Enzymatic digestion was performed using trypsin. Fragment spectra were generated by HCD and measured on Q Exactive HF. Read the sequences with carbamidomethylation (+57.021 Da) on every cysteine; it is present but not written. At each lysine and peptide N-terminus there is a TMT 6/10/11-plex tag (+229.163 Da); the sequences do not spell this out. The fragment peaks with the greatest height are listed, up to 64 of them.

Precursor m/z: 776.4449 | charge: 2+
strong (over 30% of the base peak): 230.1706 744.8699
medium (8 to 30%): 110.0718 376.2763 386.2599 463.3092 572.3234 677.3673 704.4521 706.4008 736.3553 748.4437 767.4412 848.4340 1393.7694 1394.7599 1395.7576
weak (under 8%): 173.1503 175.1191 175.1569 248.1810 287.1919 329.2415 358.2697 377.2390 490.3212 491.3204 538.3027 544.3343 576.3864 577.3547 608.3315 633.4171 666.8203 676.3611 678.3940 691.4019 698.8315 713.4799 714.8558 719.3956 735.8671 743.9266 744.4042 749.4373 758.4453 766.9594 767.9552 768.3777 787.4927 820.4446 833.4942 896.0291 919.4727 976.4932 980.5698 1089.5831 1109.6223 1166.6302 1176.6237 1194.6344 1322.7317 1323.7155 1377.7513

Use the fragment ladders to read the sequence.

The precursor, m/z 776.4449 with charge state 2+, has neutral mass 1550.875 Da.

y ladder, starting at 19.018 for water plus a proton, read from the C-terminus:
y1 376.2763: +357.2585 = K(+229.16)
y2 463.3092: +87.0329 = S
y3 576.3864: +113.0772 = L/I
y4 633.4171: +57.0307 = G
y5 704.4521: +71.0350 = A
y6 833.4942: +129.0421 = E
y7 980.5698: +147.0756 = F
y8 1109.6223: +129.0525 = E
y9 1166.6302: +57.0079 = G
Spacing between the final y ion and MH+: 385.25 = perhaps R, or G + V, after taking off the terminal +229.16 (order unknown)

With a proton (1.007) as the starting point, the b ladder from the N-terminus reads:
b1 287.1919: +286.1846 = G with the terminal +229.16
b2 386.2599: +99.0680 = V
b ion 572.3234: +186.0635 = perhaps W, or A + D, or E + G (order unknown)
b ion 719.3956: +147.0722 = F
b ion 848.4340: +129.0384 = E
b ion 919.4727: +71.0387 = A
b ion 976.4932: +57.0205 = G
b ion 1089.5831: +113.0899 = L/I
b ion 1176.6237: +87.0406 = S
The last b ion falls 357.25 short of MH+ minus water, which corresponds to K(+229.16)

This spectrum was matched to GVGEFEAGISK, which has a computed mass of 1550.871 Da. Caveat: nothing in these steps tells L from I.

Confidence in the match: 99%
Peak identities: 376.2763 [y1+] | 463.3092 [y2+] | 576.3864 [y3+] | 633.4171 [y4+] | 704.4521 [y5+] | 833.4942 [y6+] | 980.5698 [y7+] | 1109.6223 [y8+] | 1166.6302 [y9+] | 287.1919 [b1+] | 386.2599 [b2+] | 572.3234 [b4+] | 719.3956 [b5+] | 848.4340 [b6+] | 919.4727 [b7+] | 976.4932 [b8+] | 1089.5831 [b9+] | 1176.6237 [b10+] | 358.2697 [a2+] | 544.3343 [a4+] | 691.4019 [a5+] | 820.4446 [a6+] | 767.4412 [precursor-H2O++] | 230.1706 [intact tag]